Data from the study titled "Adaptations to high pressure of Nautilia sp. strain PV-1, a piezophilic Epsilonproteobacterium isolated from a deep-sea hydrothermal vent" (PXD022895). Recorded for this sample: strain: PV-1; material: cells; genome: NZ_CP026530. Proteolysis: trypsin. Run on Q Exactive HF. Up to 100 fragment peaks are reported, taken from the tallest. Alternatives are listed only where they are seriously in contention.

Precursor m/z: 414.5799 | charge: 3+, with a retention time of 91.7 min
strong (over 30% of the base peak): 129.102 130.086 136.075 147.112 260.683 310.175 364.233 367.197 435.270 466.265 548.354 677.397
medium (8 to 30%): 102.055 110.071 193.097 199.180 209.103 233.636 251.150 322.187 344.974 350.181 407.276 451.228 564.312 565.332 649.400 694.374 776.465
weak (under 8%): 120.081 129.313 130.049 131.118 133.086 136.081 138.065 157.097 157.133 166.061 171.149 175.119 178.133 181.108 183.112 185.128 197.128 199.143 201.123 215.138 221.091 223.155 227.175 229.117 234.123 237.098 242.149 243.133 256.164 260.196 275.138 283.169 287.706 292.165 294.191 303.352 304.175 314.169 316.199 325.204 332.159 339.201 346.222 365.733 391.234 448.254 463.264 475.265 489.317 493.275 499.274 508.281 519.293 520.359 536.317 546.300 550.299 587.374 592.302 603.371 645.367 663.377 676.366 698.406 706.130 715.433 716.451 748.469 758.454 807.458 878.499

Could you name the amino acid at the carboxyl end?
K (lysine).

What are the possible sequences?
LLHAIEVVGYK
Confidence: 99%

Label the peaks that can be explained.
y1 at 147.112; y2 at 310.175; y3 at 367.197; y4 at 466.265; y4^2+ at 233.636; y5 at 565.332; y5^2+ at 283.169; y6 at 694.374; y7 at 807.458; y8 at 878.499; y9^2+ at 508.281; b2 at 227.175; b3 at 364.233; b4 at 435.270; b5 at 548.354; b6 at 677.397; b6^2+ at 339.201; b7 at 776.465; y1-H2O at 129.102; y1-NH3 at 130.086; y2-H2O at 292.165; y4-H2O at 448.254; y6-H2O at 676.366; y9-H2O^2+ at 499.274; b3-H2O at 346.222; b7-H2O at 758.454; a2 at 199.180; a4 at 407.276; a5 at 520.359; a6 at 649.400; a7 at 748.469; int. VG at 157.097; int. AI-CO at 157.133; int. VV-CO at 171.149; int. HA-CO at 181.108; int. AI at 185.128; int. GY-CO at 193.097; int. VV at 199.143; int. EV-CO at 201.123; int. HA at 209.103; int. IE-CO at 215.138; int. GY at 221.091; int. LH-CO at 223.155; int. EV at 229.117; int. IE at 243.133; int. LH at 251.150; int. VVG at 256.164; int. AIE at 314.169; int. LHA at 322.187; int. HAIE at 451.228; immonium E at 102.055; immonium H at 110.071; immonium Y at 136.075

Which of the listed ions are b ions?
b2, b3, b4, b5, b6 and b7.